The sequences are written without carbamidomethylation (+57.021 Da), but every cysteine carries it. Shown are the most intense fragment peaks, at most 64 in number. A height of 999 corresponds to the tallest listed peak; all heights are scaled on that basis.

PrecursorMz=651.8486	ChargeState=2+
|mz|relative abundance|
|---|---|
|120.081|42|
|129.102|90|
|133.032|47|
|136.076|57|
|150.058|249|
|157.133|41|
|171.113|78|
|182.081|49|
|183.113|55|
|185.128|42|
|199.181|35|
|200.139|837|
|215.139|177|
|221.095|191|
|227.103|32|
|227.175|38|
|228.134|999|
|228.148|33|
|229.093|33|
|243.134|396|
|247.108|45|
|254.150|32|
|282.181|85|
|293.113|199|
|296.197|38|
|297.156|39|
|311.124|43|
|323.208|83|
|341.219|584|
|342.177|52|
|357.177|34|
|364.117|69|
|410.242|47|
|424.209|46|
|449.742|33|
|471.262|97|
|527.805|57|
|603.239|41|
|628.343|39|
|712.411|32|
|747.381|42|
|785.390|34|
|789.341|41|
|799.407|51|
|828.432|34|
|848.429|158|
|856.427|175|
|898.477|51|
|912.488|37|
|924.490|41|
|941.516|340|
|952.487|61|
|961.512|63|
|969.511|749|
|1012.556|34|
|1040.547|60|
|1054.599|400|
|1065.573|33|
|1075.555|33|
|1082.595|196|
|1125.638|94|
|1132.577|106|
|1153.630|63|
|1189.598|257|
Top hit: IGGNLTREGAIAM (confidence 0.90)
PTMs: none; Chemical formula: C54H95N17O18S; Mass error: +5.0 ppm; Bonds covered: 11 of 12; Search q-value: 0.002; Precursor neutral mass: 1301.683 Da
Matched peaks:
y1	150.058
y2	221.095
y7	747.381
y8	848.429
y9	961.512
y10	1075.555
y11	1132.577
y12	1189.598
b2	171.113
b3	228.134
b4	342.177
b7	712.411
b9	898.477
b9 2+	449.742
b10	969.511
b11	1082.595
b12	1153.630
b10-NH3	952.487
b11-NH3	1065.573
a3	200.139
a10	941.516
a11	1054.599
a12	1125.638
int(AI-CO)	157.133
int(AI)	185.128
int(LT)	215.139
int(GGN)	229.093

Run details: The origin of the sample is Caenorhabditis elegans. Sample conditions: strain: syp-4::ha(ie29); gfp::cosa-1(meIs8); genotype: HA-tagged SYP-4, GFP-tagged COSA-1; material: meiotic nuclei from germline; time: young adult (48 hours after L1); medium: peptone-enriched nematode growth medium with E. coli OP50; treatment: bait: anti-HA antibody (SYP-4::HA); extract: anti-HA immunoprecipitation, in-gel digestion. The digest was prepared with chymotrypsin.